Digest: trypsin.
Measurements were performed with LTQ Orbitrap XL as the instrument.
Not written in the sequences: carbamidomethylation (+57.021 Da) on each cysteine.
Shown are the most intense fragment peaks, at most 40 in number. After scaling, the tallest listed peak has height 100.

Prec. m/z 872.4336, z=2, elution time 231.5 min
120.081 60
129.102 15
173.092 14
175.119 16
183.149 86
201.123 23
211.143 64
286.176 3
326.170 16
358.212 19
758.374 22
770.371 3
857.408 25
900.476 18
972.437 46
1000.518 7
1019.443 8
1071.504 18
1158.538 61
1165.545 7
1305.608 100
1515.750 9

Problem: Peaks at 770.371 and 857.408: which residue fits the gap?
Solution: Here the gap is 87.037, a match for serine (S) with its residue mass of 87.032.

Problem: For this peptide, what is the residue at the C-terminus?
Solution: R = arginine.

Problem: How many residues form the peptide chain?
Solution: It contains 15 residues.

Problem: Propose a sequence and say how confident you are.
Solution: DIPIFSVDSGLYFDR
Match probability: 99%

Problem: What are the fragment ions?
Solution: 175.119 is y(1) | 770.371 is y(6) | 857.408 is y(7) | 972.437 is y(8) | 1071.504 is y(9) | 1158.538 is y(10) | 1305.608 is y(11) | 1515.750 is y(13) | 758.374 is y(13)^2+ | 326.170 is b(3) | 201.123 is a(2) | 183.149 is int. IP-CO | 211.143 is int. IP | 358.212 is int. PIF | 120.081 is imm(F)

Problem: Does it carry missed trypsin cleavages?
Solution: Zero missed sites.

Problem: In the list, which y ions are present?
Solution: y1, y6, y7, y8, y9, y10, y11 and y13.

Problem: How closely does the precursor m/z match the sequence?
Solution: Theoretical m/z = 872.4331, thus error = +0.6 ppm.